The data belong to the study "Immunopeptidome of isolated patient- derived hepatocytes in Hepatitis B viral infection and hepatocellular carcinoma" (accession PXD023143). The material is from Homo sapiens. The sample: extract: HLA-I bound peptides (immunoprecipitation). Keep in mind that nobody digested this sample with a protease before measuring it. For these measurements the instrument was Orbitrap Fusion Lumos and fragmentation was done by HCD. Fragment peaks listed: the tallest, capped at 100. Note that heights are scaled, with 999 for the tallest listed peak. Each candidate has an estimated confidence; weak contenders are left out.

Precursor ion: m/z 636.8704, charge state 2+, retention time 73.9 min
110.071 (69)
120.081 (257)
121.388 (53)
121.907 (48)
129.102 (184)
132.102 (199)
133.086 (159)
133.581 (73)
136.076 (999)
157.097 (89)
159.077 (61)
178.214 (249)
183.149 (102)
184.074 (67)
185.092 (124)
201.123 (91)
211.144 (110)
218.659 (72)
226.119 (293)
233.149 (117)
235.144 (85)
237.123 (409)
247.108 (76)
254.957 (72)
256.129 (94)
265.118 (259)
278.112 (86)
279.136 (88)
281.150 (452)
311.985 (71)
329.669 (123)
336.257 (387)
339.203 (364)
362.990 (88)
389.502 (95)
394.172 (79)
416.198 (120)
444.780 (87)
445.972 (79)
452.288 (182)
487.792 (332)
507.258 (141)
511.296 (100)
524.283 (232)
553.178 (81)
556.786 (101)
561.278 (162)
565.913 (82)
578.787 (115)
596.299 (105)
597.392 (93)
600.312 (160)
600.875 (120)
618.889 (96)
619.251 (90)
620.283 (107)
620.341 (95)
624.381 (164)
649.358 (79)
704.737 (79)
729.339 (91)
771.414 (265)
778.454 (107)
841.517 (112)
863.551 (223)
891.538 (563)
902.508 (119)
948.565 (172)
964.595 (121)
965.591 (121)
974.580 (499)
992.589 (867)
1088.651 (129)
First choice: SPAVRLPGITYV
Conf.: 99%
PTMs: none; Molecular formula: C59H97N15O16; Intensity explained: 40%; Cleavages seen: 7 of 11; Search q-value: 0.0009; Protein match: Protein DOP1A (DOP1A, Q5JWR5); Species: Homo sapiens
Annotation:
136.076 → Imm-Y
157.097 → a_2
185.092 → b_2
256.129 → b_3
281.150 → y_2
487.792 → b_10-H2O 2+
511.296 → b_5
624.381 → b_6
649.358 → y_6
778.454 → b_8
863.551 → a_9
891.538 → b_9
964.595 → a_10
965.591 → a_10 iso1
974.580 → b_10-H2O
992.589 → b_10
1088.651 → y_10